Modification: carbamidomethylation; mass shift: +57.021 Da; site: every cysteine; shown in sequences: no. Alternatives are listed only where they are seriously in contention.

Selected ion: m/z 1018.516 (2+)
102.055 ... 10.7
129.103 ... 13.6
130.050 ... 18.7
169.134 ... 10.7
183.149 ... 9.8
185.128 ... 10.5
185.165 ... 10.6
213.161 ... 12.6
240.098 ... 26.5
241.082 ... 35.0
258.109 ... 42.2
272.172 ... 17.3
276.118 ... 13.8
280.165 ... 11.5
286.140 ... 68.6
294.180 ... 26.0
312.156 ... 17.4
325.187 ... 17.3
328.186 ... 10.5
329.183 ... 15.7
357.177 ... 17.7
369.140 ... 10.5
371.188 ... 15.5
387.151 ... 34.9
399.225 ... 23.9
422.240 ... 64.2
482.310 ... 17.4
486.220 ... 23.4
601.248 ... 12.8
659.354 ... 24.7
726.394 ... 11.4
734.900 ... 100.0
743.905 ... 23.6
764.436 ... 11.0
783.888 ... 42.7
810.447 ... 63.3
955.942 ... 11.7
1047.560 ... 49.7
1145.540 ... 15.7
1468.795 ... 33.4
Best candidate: ADVLAPPVQPAS(+79.97)PSGSPLPR
How sure: 0.90
Alternatives: none found
Mods: phosphorylation on S12
Formula: C87H143N24O30P
Explained intensity: 58%
Bond coverage: 7 of 19
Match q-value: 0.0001
Protein: Meiotically up-regulated 72 protein (NCU09079, V5IPY0)
Location: 333-352
Species: Neurospora crassa
Observed mass: 2035.017 Da
Residues the ladder does not order: A1-V3, P6-Q9, P10-S12, P13-S16, P17-L18, P19-R20
Marked peaks: y15-H3PO4^2 (734.900), b3 (286.140), internal PPVQ (422.240), y8 (810.447), y11-H3PO4 (1047.560), y15^2 (783.888), y15-H3PO4 (1468.795), internal PPV (294.180), b4 (399.225), y4 (482.310), y2 (272.172), internal PVQ (325.187), y11 (1145.540), internal VL (213.161), internal VL-CO (185.165), internal LA (185.128), internal DVL (328.186)

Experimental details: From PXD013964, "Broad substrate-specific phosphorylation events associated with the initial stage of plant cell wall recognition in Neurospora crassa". Biological source: Neurospora crassa. Experimental condition: strain: FGSC 2489; genotype: wild type; medium: Vogel's salts, pre-grown on 2% sucrose; treatment: cellobiose; dose: 0.5%; time: 2 minute; extract: IMAC phosphopeptide enrichment. Protease for the digest: trypsin. What were the spectra measured on? Q Exactive.